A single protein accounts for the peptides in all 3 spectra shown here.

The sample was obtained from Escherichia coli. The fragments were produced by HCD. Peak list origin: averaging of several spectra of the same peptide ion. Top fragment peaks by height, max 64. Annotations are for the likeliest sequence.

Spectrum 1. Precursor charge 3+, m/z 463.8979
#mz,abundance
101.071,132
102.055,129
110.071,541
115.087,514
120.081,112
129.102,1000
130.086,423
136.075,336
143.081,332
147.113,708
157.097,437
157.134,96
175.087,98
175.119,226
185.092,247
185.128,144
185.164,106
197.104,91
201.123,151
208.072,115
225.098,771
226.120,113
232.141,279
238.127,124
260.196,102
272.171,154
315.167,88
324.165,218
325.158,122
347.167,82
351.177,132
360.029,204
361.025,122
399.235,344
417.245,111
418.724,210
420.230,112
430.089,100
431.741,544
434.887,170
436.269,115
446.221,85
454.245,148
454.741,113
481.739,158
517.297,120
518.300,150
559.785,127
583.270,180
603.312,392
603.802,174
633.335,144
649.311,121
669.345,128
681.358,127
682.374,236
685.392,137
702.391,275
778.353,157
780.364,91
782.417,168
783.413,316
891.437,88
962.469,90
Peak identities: 102.055 is immonium E; 157.097 is a2; 175.119 is y1; 185.092 is b2; 232.141 is y2; 325.158 is y5^2; 347.167 is y3; 434.887 is y12^3; 446.221 is y7^2; 481.739 is y8^2; 559.785 is y10^2; 649.311 is y5; 778.353 is y6; 891.437 is y7; 962.469 is y8
Likeliest peptide: SPSGVALEC[+71.0371]KDGR
Conf.: firm

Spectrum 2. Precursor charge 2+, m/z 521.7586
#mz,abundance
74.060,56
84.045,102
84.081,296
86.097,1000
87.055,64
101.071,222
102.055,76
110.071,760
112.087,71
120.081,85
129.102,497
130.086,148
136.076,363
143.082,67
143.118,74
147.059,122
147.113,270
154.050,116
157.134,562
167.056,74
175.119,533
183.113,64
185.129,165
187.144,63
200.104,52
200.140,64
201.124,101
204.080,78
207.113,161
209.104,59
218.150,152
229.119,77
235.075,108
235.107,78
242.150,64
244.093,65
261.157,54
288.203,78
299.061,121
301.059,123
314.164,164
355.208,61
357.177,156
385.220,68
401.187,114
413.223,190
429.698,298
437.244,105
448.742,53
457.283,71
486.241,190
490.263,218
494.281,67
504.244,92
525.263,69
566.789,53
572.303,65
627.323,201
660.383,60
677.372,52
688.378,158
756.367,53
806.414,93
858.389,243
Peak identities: 86.097 is immonium L/I; 110.071 is immonium H; 112.087 is immonium R-NH3; 157.134 is a2; 175.119 is y1; 183.113 is int(SI-H2O); 185.129 is b2; 201.124 is int(SI); 229.119 is int(ID); 242.150 is b3; 314.164 is y5^2; 385.220 is y3-H2O; 401.187 is y6^2; 429.698 is y7^2; 486.241 is y8^2; 490.263 is y4; 627.323 is y5; 858.389 is y7
Likeliest peptide: ALGC[+71.0371]HSIDR
Conf.: firm

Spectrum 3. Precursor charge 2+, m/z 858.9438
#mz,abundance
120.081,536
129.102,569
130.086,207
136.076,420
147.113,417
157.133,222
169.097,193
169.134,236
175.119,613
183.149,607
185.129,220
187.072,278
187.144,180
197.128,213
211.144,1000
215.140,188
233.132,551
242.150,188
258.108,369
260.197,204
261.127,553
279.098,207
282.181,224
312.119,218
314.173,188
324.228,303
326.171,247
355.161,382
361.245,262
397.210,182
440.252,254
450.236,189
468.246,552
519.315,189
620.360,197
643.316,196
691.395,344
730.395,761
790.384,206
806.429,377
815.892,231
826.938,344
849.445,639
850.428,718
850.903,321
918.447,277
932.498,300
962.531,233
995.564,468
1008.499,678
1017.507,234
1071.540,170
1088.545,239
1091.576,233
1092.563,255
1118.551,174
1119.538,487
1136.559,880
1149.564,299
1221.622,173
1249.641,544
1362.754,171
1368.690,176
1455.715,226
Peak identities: 129.102 is y1-H2O; 130.086 is y1-NH3; 147.113 is y1; 187.072 is b2; 258.108 is b3; 260.197 is y2; 282.181 is int(APL); 324.228 is int(PLI); 355.161 is b4; 361.245 is y3; 397.210 is int(DAPL); 440.252 is a5; 450.236 is b5-H2O; 468.246 is b5; 519.315 is y5; 620.360 is y6; 691.395 is y7; 730.395 is y13^2; 806.429 is y8; 850.428 is parent-NH3^2; 1008.499 is y9; 1118.551 is y10-H2O; 1119.538 is y10-NH3; 1136.559 is y10; 1249.641 is y11
Likeliest peptide: ADAPLIQW[+15.9949]DATSATLK
Conf.: firm

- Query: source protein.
  Cytidine deaminase (cdd, P0ABF6).

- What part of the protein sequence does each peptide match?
  SPSGVALECKDGR (209-221), ADAPLIQWDATSATLK (266-281), ALGCHSIDR (282-290).

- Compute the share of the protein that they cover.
  Coverage by residue: 38 of 294 (13%).